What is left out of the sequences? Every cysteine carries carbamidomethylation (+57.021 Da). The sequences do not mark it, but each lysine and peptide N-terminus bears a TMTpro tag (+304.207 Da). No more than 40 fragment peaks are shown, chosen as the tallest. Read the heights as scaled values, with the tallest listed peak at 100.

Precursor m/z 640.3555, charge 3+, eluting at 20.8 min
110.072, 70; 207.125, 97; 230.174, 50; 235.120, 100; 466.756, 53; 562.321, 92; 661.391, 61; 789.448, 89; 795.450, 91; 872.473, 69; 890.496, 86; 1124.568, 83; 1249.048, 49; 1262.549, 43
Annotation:
m/z 795.450: y5
m/z 466.756: y6^2+
m/z 562.321: b2
m/z 661.391: b3
m/z 789.448: b5
m/z 890.496: b6
m/z 872.473: b6-18
m/z 207.125: PH-28 internal
m/z 235.120: PH internal
m/z 110.072: imm H
Ranked matches:
* QEVAGTPHSGAEK (high, 99%)
PTMs: only the fixed ones | Formula: C70[13C]14H137N19[15N]4O27 | Monoisotopic mass: 1918.0405 Da | Explained intensity: 78% | Backbone bonds with an ion: 6 of 12 | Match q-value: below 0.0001 | Organism: Mus musculus | Order not shown by the fragments: Q1-E2, A4-G5, S9-K13

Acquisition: Source organism: Mus musculus. Sample details: material: medial prefrontal cortex. The peptides come from proteins digested with trypsin. Recorded on Orbitrap Fusion Lumos.